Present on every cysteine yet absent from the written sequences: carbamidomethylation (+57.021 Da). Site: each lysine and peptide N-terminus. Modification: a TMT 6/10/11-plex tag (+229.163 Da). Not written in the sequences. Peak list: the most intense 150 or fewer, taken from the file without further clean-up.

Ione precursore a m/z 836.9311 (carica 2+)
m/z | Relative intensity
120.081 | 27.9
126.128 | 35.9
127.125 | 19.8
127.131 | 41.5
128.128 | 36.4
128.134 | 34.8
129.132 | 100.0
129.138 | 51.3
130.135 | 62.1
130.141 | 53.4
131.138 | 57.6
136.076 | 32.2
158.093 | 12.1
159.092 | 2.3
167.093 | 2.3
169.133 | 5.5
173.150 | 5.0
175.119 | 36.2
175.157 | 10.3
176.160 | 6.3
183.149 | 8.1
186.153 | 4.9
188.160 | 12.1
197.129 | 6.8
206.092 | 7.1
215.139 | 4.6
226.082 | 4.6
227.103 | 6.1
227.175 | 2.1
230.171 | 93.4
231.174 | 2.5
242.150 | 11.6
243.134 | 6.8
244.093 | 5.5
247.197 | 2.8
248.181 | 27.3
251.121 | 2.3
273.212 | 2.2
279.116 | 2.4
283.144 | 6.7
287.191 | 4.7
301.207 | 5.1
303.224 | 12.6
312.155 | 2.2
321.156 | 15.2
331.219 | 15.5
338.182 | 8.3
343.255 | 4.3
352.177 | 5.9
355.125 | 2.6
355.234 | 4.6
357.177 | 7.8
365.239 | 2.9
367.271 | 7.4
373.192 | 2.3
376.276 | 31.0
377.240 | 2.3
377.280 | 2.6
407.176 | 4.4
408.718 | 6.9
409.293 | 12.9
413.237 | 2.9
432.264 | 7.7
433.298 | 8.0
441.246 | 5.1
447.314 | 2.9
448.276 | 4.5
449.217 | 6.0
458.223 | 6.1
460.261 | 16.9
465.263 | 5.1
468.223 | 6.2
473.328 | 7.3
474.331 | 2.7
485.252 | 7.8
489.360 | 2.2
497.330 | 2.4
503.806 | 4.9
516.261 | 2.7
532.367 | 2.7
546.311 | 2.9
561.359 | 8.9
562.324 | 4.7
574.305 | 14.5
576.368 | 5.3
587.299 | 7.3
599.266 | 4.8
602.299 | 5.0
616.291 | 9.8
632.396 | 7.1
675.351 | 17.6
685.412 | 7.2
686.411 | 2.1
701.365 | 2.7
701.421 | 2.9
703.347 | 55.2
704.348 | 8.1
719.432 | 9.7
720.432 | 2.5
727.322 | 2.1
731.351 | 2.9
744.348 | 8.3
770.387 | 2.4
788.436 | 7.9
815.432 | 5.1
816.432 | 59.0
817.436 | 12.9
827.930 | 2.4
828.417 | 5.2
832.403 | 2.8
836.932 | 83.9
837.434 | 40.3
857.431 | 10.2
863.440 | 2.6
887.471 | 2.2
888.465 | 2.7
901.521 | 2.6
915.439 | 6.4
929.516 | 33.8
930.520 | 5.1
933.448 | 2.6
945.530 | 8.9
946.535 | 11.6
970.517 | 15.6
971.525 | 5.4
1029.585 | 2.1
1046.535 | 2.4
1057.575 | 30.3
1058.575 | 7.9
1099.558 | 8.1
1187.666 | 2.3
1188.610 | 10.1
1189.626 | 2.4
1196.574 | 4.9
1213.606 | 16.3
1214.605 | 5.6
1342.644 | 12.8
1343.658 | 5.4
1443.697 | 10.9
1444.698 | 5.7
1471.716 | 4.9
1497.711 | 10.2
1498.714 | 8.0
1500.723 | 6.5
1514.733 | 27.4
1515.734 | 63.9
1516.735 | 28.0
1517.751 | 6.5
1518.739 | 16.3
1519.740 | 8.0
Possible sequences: {"TENELLQMFYR": "confident"}
Modifications: only the fixed ones; Mass error: -1.0 ppm; Share of listed intensity explained: 70%; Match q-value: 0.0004; Species: Homo sapiens
Assignments:
129.132  reporter
230.171  intact tag
836.932  precursor²⁺
130.135  reporter
816.432  b5
131.138  reporter
703.347  b4
130.141  reporter
129.138  reporter
127.131  reporter
837.434  precursor²⁺+i
128.128  reporter
175.119  y1
126.128  reporter
128.134  reporter
929.516  b6
136.076  imm Y
1057.575  b7
120.081  imm F
127.125  reporter
675.351  a4
460.261  b2
1213.606  y9
970.517  y7
331.219  b1
321.156  y2-NH3
574.305  b3
817.436  b5+i
1342.644  y10
303.224  a1
158.093  y1-NH3
242.150  internal LQ
857.431  y6
1188.610  b8
616.291  y4
338.182  y2
744.348  y5
1099.558  y8
704.348  b4+i
788.436  a5
1058.575  b7+i
485.252  y3
357.177  internal NEL
432.264  a2
243.134  internal EL
468.223  y3-NH3
1214.605  y9+i
244.093  internal EN
971.525  y7+i
1343.658  y10+i
828.417  precursor-NH3²⁺
930.520  b6+i
1196.574  y9-NH3
599.266  y4-NH3
215.139  internal EL-CO
355.234  internal LLQ
226.082  internal EN-H2O
407.176  internal QMF
546.311  a3
901.521  a6
231.174  intact tag+i
827.930  precursor-H2O²⁺
279.116  internal MF
373.192  internal LQM
251.121  internal MF-CO
227.175  internal LL
727.322  y5-NH3
1029.585  a7

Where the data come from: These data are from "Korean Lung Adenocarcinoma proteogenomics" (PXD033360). The biological source of the sample is Homo sapiens. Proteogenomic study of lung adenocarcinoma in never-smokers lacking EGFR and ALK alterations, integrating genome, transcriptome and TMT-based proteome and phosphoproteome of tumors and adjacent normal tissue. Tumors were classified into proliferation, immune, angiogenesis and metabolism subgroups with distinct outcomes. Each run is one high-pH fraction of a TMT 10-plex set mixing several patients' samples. Sample details: material: lung tissue; clinical group: never-smoker lung adenocarcinoma without EGFR or ALK alteration; extract: tryptic peptides, high-pH reversed-phase fraction, global proteome; fraction: 2. The proteins had been digested by trypsin. The instrument in this experiment was Q Exactive; ions were fragmented by HCD.